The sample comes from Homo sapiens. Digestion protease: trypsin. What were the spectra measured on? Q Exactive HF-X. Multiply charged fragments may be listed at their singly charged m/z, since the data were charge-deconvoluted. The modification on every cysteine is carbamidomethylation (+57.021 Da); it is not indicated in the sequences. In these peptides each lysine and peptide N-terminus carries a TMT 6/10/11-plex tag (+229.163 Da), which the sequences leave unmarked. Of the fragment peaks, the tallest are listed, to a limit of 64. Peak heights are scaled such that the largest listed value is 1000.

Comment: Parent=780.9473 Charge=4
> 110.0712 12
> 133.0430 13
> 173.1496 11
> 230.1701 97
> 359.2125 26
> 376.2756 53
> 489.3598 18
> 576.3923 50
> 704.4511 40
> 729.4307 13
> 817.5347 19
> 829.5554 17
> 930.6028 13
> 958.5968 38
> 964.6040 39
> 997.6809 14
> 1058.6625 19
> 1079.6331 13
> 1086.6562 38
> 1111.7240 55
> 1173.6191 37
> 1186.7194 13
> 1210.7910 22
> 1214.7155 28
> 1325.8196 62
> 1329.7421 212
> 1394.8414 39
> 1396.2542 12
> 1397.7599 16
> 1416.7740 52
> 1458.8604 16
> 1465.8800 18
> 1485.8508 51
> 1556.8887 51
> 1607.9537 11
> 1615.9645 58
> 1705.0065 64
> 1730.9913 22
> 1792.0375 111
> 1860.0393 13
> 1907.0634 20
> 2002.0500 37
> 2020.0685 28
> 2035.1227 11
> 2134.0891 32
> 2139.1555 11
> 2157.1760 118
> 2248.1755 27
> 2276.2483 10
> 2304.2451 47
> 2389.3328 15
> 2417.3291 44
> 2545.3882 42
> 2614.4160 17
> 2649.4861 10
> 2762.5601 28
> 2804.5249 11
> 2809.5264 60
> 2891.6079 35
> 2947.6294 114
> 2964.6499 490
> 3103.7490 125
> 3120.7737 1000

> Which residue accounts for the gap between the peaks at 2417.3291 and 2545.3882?
Measured gap 128.0591 versus residue mass 128.0586: a match to glutamine (Q).

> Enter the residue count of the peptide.
Residues: 19.

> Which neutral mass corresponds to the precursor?
By the relation M = (m/z − 1.00728) × 4, M is 3119.760 Da.

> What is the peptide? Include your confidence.
ELKEQQDSPGNKDFLQSLK - 99%

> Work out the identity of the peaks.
{"y1": 376.2756, "y2": 489.3598, "y3": 576.3923, "y4": 704.4511, "y5": 817.5347, "y6": 964.6040, "y7": 1079.6331, "y10": 1607.9537, "y11": 1705.0065, "y12": 1792.0375, "y13": 1907.0634, "y14": 2035.1227, "y17": 2649.4861, "y18": 2762.5601, "b1": 359.2125, "b3": 829.5554, "b4": 958.5968, "b5": 1086.6562, "b6": 1214.7155, "b7": 1329.7421, "b8": 1416.7740, "b13": 2157.1760, "b14": 2304.2451, "b15": 2417.3291, "b16": 2545.3882, "b13-18": 2139.1555, "b17-18": 2614.4160, "a4": 930.6028, "a5": 1058.6625, "a6": 1186.7194, "a14": 2276.2483, "a15": 2389.3328, "precursor": 3120.7737, "whole tag": 230.1701}

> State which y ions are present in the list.
y1, y2, y3, y4, y5, y6, y7, y10, y11, y12, y13, y14, y17 and y18.

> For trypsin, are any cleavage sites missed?
The number of missed sites is 2: after K3 and K12.

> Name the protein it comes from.
Alpha-2-antiplasmin (SERPINF2, P08697), residues 443 to 461.

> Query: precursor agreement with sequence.
Calc. m/z 780.9482, error -1.2 ppm.